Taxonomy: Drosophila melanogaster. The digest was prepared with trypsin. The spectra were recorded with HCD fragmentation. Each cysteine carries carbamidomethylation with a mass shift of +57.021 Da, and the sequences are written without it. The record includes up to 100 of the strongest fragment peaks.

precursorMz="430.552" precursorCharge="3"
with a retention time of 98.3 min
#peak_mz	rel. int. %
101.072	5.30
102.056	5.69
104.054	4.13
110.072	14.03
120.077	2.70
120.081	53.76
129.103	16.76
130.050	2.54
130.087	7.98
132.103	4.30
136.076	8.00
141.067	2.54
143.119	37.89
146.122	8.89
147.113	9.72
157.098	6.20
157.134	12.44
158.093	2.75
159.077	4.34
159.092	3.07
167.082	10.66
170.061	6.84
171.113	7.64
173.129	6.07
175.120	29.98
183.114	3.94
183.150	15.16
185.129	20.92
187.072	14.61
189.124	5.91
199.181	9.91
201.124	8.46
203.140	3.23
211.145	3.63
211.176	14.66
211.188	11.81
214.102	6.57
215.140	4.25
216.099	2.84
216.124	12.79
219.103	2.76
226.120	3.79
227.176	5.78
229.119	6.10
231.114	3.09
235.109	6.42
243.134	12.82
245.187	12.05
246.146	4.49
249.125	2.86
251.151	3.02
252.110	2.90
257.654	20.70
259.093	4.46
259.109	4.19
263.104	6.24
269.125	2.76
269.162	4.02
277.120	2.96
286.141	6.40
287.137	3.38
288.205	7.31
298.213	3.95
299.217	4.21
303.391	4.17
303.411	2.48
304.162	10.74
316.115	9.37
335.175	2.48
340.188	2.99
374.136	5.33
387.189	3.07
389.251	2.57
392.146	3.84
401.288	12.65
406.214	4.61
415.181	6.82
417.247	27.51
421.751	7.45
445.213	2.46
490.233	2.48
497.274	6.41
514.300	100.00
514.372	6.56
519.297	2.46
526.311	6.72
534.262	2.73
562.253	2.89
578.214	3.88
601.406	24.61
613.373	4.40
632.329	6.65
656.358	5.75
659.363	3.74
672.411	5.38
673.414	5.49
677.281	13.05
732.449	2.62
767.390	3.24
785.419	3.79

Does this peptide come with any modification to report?
None.

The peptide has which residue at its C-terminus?
R (arginine).

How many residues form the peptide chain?
The peptide is 11 residues long.

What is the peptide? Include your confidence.
  VGEEFDVPLER (confidence 99%)

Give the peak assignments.
y1 (175.12); y2 (304.16); y3 (417.25); y4 (514.30); y4++ (257.65); y5 (613.37); b2 (157.10); b3 (286.14); b4 (415.18); b5 (562.25); b6 (677.28); y1-NH3 (158.09); y2-NH3 (287.14); y4-NH3 (497.27); a2 (129.10); a4 (387.19); a5 (534.26); internal GEE (316.12); internal PLE (340.19); internal EFD-H2O (374.14); internal EFD (392.15); E immonium (102.06); F immonium (120.08)

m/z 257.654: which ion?
m/z 257.654 is assigned as y4++, that is, the last 4 residues (PLER), charge 2+.

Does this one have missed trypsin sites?
None were missed.

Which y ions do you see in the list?
y1, y2, y3, y4 and y5.